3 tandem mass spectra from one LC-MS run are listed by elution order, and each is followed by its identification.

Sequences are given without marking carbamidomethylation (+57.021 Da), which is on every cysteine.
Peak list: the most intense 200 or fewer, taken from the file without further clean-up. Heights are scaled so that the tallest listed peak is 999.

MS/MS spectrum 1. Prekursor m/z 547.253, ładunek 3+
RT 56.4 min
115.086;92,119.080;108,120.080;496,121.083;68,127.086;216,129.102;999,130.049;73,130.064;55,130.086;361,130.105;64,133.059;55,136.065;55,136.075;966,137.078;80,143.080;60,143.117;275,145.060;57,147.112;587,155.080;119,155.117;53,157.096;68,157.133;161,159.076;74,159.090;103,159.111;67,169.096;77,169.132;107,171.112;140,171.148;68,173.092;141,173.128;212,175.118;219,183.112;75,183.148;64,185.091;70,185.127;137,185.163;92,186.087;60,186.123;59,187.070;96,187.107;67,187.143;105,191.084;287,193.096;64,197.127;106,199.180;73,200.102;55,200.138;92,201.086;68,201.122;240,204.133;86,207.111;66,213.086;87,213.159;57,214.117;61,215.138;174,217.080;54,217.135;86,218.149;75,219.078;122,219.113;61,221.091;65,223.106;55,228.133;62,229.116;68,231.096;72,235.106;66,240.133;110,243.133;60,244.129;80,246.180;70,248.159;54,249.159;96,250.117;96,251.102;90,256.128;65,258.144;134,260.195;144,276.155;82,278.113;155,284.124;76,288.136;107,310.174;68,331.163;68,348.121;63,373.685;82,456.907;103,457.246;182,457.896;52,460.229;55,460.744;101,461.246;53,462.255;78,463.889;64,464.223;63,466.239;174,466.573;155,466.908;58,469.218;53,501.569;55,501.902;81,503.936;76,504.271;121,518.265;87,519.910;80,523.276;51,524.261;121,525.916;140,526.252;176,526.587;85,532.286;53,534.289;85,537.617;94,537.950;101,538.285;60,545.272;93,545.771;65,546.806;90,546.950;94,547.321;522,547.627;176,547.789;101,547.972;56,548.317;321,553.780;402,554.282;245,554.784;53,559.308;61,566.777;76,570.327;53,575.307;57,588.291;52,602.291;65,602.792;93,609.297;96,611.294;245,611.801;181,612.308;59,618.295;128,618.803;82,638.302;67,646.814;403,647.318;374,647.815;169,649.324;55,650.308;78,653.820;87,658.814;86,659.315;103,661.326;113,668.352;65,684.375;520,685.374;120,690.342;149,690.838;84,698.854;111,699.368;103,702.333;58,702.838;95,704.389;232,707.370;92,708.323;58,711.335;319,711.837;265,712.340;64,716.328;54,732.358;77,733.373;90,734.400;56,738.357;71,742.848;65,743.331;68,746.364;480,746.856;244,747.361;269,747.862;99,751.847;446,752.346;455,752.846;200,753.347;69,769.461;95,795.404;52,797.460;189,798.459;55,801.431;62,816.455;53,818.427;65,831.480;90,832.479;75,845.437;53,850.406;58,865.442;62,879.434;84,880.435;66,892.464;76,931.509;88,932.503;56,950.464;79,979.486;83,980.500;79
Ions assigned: 524.261 = y3, 661.326 = y4, 331.163 = y4++, 732.358 = y5, 879.434 = y6, 950.464 = y7, 553.780 = y8++, 611.294 = y9++, 646.814 = y10++, 711.335 = y11++, 746.856 = y12++, 219.078 = b2, 348.121 = b3, 545.272 = y8-NH3++, 602.792 = y9-NH3++, 638.302 = y10-NH3++, 702.333 = y11-H2O++, 702.838 = y11-NH3++, 738.357 = y12-NH3++, 155.080 = b2-CH4SO, 284.124 = b3-CH4SO, 191.084 = a2, 525.916 = p-CH4SO+++, 120.080 = immonium F, 136.075 = immonium Y, 159.090 = immonium W, 121.083 = immonium F 13C, 137.078 = immonium Y 13C, 526.252 = p-CH4SO+++ 13C, 526.587 = p-CH4SO+++ 13C2, 545.771 = y8-NH3++ 13C, 554.282 = y8++ 13C, 554.784 = y8++ 13C2, 611.801 = y9++ 13C, 612.308 = y9++ 13C2, 647.318 = y10++ 13C, 647.815 = y10++ 13C2, 711.837 = y11++ 13C, 712.340 = y11++ 13C2, 747.361 = y12++ 13C, 747.862 = y12++ 13C2, 880.435 = y6 13C
Peptide call: M(ox)AEAN(deam)RAFAHYRW [almost certain]
Modified residues: oxidation on M1 and deamidation on N5; Intensity explained: 29%; Bond coverage: 10 of 12; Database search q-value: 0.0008

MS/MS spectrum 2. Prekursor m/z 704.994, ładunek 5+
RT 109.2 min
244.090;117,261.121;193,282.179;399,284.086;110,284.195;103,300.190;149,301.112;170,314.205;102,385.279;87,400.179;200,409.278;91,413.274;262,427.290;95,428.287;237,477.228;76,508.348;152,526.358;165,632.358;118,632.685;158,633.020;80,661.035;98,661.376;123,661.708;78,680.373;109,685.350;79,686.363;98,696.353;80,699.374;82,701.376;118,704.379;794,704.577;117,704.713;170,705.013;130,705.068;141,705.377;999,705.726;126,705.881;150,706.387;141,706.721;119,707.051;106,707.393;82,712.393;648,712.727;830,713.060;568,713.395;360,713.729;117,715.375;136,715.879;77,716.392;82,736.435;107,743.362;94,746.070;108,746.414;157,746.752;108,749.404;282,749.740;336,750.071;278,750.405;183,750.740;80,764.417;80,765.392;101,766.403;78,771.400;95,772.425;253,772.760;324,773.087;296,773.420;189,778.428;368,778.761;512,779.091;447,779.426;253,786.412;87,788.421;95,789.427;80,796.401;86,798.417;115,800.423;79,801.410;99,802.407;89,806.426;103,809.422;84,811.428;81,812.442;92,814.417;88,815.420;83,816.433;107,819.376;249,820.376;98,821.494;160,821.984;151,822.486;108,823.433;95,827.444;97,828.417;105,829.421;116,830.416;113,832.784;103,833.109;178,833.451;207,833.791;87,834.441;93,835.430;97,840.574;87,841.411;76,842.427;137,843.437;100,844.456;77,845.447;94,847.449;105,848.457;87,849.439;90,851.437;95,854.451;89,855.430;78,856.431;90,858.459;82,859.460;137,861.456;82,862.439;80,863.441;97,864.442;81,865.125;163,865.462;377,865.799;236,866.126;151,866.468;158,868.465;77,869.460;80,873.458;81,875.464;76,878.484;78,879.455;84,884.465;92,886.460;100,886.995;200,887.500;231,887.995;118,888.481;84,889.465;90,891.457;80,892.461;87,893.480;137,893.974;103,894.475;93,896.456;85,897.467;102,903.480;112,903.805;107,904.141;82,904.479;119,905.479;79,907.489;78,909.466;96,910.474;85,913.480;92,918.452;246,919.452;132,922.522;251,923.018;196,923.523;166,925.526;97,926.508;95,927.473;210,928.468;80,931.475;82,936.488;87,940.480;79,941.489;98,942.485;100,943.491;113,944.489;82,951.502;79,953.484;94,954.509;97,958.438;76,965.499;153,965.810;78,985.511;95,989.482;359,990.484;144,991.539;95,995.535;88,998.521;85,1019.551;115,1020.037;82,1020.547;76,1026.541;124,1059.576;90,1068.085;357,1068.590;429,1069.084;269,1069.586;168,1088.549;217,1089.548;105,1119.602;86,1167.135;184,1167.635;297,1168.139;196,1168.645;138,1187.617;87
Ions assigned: 428.287 = y4, 736.435 = y13++, 821.494 = y15++, 886.995 = y16++, 922.522 = y17++, 661.035 = y18+++, 1019.551 = y19++, 1068.085 = y20++, 712.393 = y20+++, 746.070 = y21+++, 1167.135 = y22++, 778.428 = y22+++, 832.784 = y23+++, 865.125 = y24+++, 903.480 = y25+++, 300.190 = b3, 413.274 = b4, 526.358 = b5, 925.526 = b9, 873.458 = b17++, 314.205 = y3-NH3, 878.484 = y16-NH3++, 1059.576 = y20-NH3++, 282.179 = b3-H2O, 508.348 = b5-H2O, 1167.635 = b11-H2O, 829.421 = b16-NH3++, 385.279 = a4, 301.112 = internal GQD, 400.179 = internal VGQD, 427.290 = internal TVLI, 712.727 = y20+++ 13C, 713.060 = y20+++ 13C2, 713.395 = y20+++ 13C3, 778.761 = y22+++ 13C, 779.091 = y22+++ 13C2, 779.426 = y22+++ 13C3, 865.462 = y24+++ 13C, 865.799 = y24+++ 13C2, 866.126 = y24+++ 13C3, 887.500 = y16++ 13C, 887.995 = y16++ 13C2, 923.018 = y17++ 13C, 923.523 = y17++ 13C2, 1068.590 = y20++ 13C, 1069.084 = y20++ 13C2, 1069.586 = y20++ 13C3, 1168.645 = b11-H2O 13C
Peptide call: VTVLIVGQDPYPTPGHAMGLSFSLRPEVKPLAK at M+3 [almost certain]
Modified residues: none; Intensity explained: 37%; Bond coverage: 16 of 32; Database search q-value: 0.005

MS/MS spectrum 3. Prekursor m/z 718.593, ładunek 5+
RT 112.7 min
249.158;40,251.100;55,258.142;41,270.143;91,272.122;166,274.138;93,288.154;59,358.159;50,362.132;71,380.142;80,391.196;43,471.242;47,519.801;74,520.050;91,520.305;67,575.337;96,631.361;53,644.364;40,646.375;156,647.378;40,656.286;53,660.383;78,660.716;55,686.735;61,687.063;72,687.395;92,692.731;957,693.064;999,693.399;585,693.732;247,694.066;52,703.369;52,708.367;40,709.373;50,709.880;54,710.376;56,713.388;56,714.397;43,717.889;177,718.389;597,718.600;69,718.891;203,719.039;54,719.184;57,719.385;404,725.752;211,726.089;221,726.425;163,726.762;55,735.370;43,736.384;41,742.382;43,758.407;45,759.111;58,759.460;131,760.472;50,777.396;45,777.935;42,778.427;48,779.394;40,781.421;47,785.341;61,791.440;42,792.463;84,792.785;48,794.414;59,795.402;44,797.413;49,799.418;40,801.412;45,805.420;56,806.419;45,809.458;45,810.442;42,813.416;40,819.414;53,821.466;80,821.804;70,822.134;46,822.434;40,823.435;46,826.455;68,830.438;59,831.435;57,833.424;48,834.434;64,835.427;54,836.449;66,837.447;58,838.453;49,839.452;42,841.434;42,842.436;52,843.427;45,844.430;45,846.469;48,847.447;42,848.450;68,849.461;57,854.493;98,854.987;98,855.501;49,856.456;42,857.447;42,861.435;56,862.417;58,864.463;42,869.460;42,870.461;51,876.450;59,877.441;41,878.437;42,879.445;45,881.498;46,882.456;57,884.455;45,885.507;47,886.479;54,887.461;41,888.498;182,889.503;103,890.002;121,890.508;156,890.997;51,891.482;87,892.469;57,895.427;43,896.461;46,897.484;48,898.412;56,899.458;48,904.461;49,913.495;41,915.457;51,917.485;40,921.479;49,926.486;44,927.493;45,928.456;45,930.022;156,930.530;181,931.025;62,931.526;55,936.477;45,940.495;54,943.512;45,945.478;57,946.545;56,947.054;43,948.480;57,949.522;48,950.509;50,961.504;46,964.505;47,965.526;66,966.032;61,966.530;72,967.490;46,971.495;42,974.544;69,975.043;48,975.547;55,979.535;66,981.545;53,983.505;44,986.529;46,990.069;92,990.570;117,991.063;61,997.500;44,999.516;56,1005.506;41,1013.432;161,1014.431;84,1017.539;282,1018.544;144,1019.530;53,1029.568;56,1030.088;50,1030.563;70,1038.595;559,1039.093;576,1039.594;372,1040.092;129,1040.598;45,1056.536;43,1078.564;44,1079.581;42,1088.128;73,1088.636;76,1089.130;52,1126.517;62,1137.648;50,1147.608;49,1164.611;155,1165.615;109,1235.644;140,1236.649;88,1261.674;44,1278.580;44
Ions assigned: 660.383 = y6, 854.493 = y15++, 946.545 = y17++, 631.361 = y17+++, 990.069 = y18++, 1038.595 = y19++, 692.731 = y19+++, 1088.128 = y20++, 725.752 = y20+++, 1137.648 = y21++, 792.463 = y22+++, 821.466 = y23+++, 251.100 = b2, 380.142 = b3, 656.286 = b5, 785.341 = b6, 898.412 = b7, 1013.432 = b8, 1126.517 = b9, 881.498 = y16-NH3++, 981.545 = y18-NH3++, 1029.568 = y19-H2O++, 1030.088 = y19-NH3++, 362.132 = b3-H2O, 718.389 = p^5, 270.143 = internal STV-H2O, 288.154 = internal STV, 358.159 = internal ELD, 471.242 = internal LELD, 693.064 = y19+++ 13C, 693.399 = y19+++ 13C2, 693.732 = y19+++ 13C3, 726.089 = y20+++ 13C, 726.425 = y20+++ 13C2, 726.762 = y20+++ 13C3, 821.804 = y23+++ 13C, 822.134 = y23+++ 13C2, 947.054 = y17++ 13C, 990.570 = y18++ 13C, 991.063 = y18++ 13C2, 1014.431 = b8 13C, 1039.093 = y19++ 13C, 1039.594 = y19++ 13C2, 1040.092 = y19++ 13C3, 1088.636 = y20++ 13C, 1089.130 = y20++ 13C2
Peptide call: YSEYLELDLSTVVPSIAGPKRPQDRILLSEAK at M+1 [highly likely]
Modified residues: none; Intensity explained: 44%; Bond coverage: 15 of 31; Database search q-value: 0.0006

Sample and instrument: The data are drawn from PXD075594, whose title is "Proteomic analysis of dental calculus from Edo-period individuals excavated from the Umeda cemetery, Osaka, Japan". Palaeoproteomic analysis of dental calculus from premodern commoners buried in an urban cemetery, used to identify dietary proteins and assess the accessibility of food items. Calculus from each individual was extracted separately, and EDTA and pellet fractions were analysed by LC-MS/MS alongside bone collagen stable isotope analysis. The sample: organism: Homo sapiens; material: dental calculus (archaeological). The digest was prepared with trypsin. MS instrument: Q Exactive Plus | fragmentation: HCD.